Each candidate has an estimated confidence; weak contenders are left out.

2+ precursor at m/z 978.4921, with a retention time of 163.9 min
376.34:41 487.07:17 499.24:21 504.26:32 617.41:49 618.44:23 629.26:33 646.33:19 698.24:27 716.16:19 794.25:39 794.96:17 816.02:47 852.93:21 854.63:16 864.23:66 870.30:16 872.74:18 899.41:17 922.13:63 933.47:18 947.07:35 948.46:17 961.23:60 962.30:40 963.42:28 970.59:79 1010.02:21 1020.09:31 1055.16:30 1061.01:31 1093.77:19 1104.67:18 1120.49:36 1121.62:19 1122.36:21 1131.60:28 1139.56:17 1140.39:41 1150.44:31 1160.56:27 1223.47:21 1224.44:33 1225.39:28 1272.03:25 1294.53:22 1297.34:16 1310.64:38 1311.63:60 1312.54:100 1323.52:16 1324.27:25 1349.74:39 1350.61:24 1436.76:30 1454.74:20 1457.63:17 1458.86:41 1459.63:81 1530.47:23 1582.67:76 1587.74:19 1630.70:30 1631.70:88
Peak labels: {"y1": 376.34, "b5": 499.24, "y2": 504.26, "y3": 617.41, "b6-NH3": 629.26, "b6": 646.33, "y8": 1223.47, "y9": 1310.64, "y10": 1457.63}
Sequence: NLVTAFSNMDDMLQK[TMT6plex], good, 85%
PTMs: a TMT 6/10/11-plex tag on K15 | Calculated monoisotopic mass: 1954.9695 Da | Share of listed intensity explained: 13% | Bond coverage: 6 of 14 | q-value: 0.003 | Protein: Collagen alpha-1(XV) chain (COL15A1, P39059) | Residues: 1133-1147 | Measured neutral mass: 1954.970 Da | Residues the ladder does not order: N1-A5, N8-M12

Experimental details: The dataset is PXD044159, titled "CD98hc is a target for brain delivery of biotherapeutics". The origin of the sample is Homo sapiens. The digestion used trypsin. Instrument: Orbitrap Fusion (fragmentation by CID). Fragment masses are of low resolution, good to about 0.5 m/z.